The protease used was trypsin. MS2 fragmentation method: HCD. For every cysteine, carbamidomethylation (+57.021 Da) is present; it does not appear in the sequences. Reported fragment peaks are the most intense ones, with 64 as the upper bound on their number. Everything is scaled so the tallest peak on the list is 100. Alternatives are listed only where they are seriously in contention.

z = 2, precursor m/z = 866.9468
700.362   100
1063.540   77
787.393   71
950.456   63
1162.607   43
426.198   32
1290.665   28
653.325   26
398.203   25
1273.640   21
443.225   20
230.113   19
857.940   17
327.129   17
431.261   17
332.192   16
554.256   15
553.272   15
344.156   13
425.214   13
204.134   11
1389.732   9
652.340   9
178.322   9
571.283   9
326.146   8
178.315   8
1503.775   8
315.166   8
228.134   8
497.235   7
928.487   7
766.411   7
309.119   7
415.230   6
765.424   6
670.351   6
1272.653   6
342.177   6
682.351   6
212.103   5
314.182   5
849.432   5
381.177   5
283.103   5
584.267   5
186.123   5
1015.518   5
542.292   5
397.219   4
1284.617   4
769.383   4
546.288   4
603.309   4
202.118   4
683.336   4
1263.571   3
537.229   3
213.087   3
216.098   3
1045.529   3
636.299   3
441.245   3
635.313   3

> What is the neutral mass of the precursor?
It is 1731.879 Da, since (m/z − 1.00728) × 2 gives that value.

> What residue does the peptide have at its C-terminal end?
It is lysine (K).

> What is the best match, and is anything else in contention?
QTNVQVLYSPGDVQGK
Estimated confidence: very strong

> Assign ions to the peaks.
186.123 (y2-18); 202.118 (a2); 204.134 (y2); 212.103 (b2-18); 213.087 (b2-17); 216.098 (internal-TN); 228.134 (internal-VQ); 230.113 (b2); 314.182 (y3-18); 315.166 (y3-17); 326.146 (b3-18); 327.129 (b3-17); 332.192 (y3); 342.177 (internal-NVQ); 344.156 (b3); 415.230 (a4); 425.214 (b4-18); 426.198 (b4-17); 431.261 (y4); 441.245 (internal-NVQV); 443.225 (b4); 497.235 (internal-PGDVQ); 546.288 (y5); 553.272 (b5-18); 554.256 (b5-17); 571.283 (b5); 603.309 (y6); 652.340 (b6-18); 653.325 (b6-17); 670.351 (b6); 682.351 (y7-18); 683.336 (y7-17); 700.362 (y7); 765.424 (b7-18); 766.411 (b7-17); 769.383 (y8-18); 787.393 (y8); 857.940 (precursor-18^2); 928.487 (b8-18); 950.456 (y9); 1015.518 (b9-18); 1045.529 (y10-18); 1063.540 (y10); 1162.607 (y11); 1272.653 (y12-18); 1273.640 (y12-17); 1284.617 (b12-18); 1290.665 (y12); 1389.732 (y13); 1503.775 (y14)

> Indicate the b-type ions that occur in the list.
b2, b3, b4, b5 and b6.

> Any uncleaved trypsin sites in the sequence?
No missed cleavages.